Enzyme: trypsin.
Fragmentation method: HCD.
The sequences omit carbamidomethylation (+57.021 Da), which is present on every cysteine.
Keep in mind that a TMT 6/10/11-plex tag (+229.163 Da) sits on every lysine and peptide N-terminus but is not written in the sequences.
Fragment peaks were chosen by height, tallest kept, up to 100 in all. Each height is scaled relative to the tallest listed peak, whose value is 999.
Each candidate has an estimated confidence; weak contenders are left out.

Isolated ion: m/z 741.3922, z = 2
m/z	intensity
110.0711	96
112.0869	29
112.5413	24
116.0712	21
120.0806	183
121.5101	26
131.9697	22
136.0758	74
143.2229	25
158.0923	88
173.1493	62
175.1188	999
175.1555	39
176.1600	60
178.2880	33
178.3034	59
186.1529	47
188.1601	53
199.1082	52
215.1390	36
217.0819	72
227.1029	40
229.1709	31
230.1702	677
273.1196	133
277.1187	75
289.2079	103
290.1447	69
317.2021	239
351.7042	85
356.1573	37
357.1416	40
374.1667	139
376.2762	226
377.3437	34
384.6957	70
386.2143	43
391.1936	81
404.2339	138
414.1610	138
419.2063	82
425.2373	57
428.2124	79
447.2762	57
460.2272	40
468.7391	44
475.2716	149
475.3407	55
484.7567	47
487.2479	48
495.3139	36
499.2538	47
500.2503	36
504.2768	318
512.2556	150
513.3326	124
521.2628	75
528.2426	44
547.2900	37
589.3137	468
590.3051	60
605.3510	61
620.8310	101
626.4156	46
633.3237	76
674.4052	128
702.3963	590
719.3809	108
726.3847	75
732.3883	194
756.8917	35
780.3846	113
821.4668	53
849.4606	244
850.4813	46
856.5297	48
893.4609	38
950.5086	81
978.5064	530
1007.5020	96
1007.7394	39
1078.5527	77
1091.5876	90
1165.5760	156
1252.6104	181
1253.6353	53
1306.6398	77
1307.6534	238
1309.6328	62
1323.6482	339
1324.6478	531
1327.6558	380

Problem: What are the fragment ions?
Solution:
ion	m/z
immonium R-NH3	112.09
immonium F	120.08
y1-NH3	158.09
y1	175.12
IT internal	215.14
TD internal	217.08
intact tag	230.17
y2-NH3	273.12
FE internal	277.12
a1	289.21
y2	290.14
b1	317.20
y3-NH3	374.17
y3	391.19
b2	404.23
a3	447.28
b3	475.27
y4-NH3	487.25
y4	504.28
b4	589.31
y5	633.32
a5	674.41
b5	702.40
p-H2O^2	732.39
y6	780.38
a6	821.47
b6	849.46
y7	893.46
a7	950.51
b7	978.51
y8	1007.50
y9	1078.55
b8	1091.59
y10	1165.58
b10	1307.65

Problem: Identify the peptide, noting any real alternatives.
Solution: SSANLFEITDR
Confidence: high, 99%
Alternatives: n/a

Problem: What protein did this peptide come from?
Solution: Transmembrane protein 104 (Tmem104, Q3TB48, Mus musculus), residues 119 to 129 (other genes whose proteins hold it: 1).

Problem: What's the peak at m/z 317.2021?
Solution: The peak at m/z 317.2021 belongs to b1, i.e. the first residue (S), charge 1+.